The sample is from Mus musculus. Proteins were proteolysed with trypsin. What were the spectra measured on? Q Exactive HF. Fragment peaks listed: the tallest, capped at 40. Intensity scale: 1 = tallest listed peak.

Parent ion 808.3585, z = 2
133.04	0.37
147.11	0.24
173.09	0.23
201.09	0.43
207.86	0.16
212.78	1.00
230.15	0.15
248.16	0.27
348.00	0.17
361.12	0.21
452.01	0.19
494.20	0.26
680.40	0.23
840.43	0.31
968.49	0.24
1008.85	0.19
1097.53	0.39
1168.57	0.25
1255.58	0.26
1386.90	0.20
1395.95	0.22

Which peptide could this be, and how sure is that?
AEC[Carbamidomethyl]SAEQC[Carbamidomethyl]YK[Acetyl]VTK
Chance of being right: 99%

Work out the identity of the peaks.
133.04 = C(cam) immonium; 147.11 = y1; 173.09 = a2; 201.09 = b2; 230.15 = y2-H2O; 248.16 = y2; 361.12 = b3; 494.20 = int(C[Carbamidomethyl]YK[Acetyl]); 680.40 = y5; 840.43 = y6; 968.49 = y7; 1097.53 = y8; 1168.57 = y9

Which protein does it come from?
NADP-dependent malic enzyme (Me1, P06801), residues 413 to 425.

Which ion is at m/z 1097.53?
Identity of m/z 1097.53: y8 - the last 8 residues (EQCYKVTK), charge 1+.